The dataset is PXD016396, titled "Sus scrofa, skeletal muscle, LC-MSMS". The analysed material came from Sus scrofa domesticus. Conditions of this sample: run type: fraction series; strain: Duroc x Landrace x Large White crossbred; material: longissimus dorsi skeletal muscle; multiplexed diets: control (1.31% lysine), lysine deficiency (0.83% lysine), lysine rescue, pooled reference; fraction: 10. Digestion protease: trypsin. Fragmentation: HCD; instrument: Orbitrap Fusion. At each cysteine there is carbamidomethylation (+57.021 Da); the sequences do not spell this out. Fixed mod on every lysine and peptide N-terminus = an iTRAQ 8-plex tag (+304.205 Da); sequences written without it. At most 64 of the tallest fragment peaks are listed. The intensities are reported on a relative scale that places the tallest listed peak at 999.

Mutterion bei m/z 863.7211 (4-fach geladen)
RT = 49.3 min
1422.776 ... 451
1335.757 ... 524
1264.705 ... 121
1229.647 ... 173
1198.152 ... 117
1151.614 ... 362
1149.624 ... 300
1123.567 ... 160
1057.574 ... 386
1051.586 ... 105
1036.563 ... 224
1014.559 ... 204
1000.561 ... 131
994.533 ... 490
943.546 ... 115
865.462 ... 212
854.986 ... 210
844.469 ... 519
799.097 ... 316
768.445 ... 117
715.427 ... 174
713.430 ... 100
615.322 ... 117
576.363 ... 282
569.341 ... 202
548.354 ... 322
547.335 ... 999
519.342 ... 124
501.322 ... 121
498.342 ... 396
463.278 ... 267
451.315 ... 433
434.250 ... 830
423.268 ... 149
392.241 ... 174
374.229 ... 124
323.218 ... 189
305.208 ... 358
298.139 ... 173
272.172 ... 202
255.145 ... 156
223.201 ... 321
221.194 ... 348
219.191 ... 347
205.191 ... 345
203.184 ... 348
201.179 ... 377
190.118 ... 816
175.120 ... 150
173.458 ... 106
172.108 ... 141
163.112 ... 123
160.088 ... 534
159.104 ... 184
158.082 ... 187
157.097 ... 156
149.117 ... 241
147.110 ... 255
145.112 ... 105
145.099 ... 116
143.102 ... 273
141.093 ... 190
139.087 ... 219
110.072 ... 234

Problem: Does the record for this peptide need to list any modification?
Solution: No, nothing to report.

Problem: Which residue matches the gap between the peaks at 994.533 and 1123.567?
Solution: Peak-to-peak difference 129.034; matches glutamate (E), residue mass 129.043.

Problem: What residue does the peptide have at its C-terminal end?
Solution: Arginine, symbol R.

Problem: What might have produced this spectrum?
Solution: {"EIPAEVGGPPEGGSTTLKEPEQAPLSPR": "near certain"}

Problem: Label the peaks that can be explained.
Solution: 175.120 -> y1, 272.172 -> y2, 569.341 -> y5, 768.445 -> y7, 994.533 -> y9, 1123.567 -> y10, 1036.563 -> y17++, 1149.624 -> y19++, 1198.152 -> y20++, 799.097 -> y20+++, 434.250 -> b1, 547.335 -> b2, 715.427 -> b4, 844.469 -> b5, 943.546 -> b6, 1000.561 -> b7, 1057.574 -> b8, 1229.647 -> b19++, 255.145 -> y2-NH3, 519.342 -> a2, 298.139 -> int PAE

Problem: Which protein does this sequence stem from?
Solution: Taxilin beta (TXLNB, A0A8D1CRE1), residues 529 to 556 (other genes whose proteins hold it: 10).

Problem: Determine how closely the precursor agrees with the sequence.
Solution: The mass error is +2.8 ppm, as the calculated m/z is 863.7187.

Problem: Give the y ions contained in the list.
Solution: y1, y2, y5, y7, y9, y10, y17, y19 and y20.

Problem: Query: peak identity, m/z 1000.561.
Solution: The ion at m/z 1000.561 is b7, corresponding to the first 7 residues (EIPAEVG), charge 1+.